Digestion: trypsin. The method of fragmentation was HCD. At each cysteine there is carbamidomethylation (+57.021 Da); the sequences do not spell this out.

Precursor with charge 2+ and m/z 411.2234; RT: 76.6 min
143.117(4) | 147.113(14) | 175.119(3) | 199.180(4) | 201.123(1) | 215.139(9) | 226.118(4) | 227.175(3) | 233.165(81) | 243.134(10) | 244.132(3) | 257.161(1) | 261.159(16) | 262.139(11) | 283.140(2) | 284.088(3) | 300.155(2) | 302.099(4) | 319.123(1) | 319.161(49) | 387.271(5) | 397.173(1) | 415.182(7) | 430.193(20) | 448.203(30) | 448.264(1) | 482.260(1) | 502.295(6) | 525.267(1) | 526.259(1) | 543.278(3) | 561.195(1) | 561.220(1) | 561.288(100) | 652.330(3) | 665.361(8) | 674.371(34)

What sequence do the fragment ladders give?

Precursor (2+) at m/z 411.2234: neutral mass 820.432 Da.

y ions read from the C-terminal end; the starting point is water plus a proton (19.018):
y1 147.113: +128.095 = K
y2 262.139: +115.026 = D
y3 319.161: +57.022 = G
y4 448.203: +129.042 = E
y5 561.288: +113.085 = L/I
y6 674.371: +113.083 = L/I
Remainder from the last y ion to MH+: 147.07 = F

Spectrum assigned to FLLEGDK (calc. 820.433 Da). The ladders do not distinguish L from I.

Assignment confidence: 0.99
Peaks accounted for: 147.113 = y1 | 199.180 = internal LL-CO | 215.139 = internal LE-CO | 227.175 = internal LL | 233.165 = a2 | 243.134 = internal LE | 244.132 = y2-H2O | 261.159 = b2 | 262.139 = y2 | 284.088 = internal EGD-H2O | 300.155 = internal LEG | 302.099 = internal EGD | 319.161 = y3 | 415.182 = internal LEGD | 430.193 = y4-H2O | 448.203 = y4 | 543.278 = y5-H2O | 561.288 = y5 | 674.371 = y6